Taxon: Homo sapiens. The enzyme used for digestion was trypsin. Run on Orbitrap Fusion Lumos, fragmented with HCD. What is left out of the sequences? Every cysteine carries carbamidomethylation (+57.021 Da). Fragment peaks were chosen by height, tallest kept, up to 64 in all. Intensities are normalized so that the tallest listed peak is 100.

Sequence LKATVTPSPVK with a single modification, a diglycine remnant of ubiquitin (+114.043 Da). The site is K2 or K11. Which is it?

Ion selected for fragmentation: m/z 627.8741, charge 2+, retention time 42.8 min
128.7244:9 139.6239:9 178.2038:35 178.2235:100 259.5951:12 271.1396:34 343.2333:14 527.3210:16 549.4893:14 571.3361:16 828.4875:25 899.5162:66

When tested against y5+ at 527.3210, y8+ at 828.4875 and y9+ at 899.5162, the placement at K2 holds and the placement at K11 does not. Modified at K2: LK[+114.0429]ATVTPSPVK.

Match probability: 99%
Peak annotations: 899.5162 -> y9+ | 828.4875 -> y8+ | 571.3361 -> y10++ | 527.3210 -> y5+ | 343.2333 -> y3+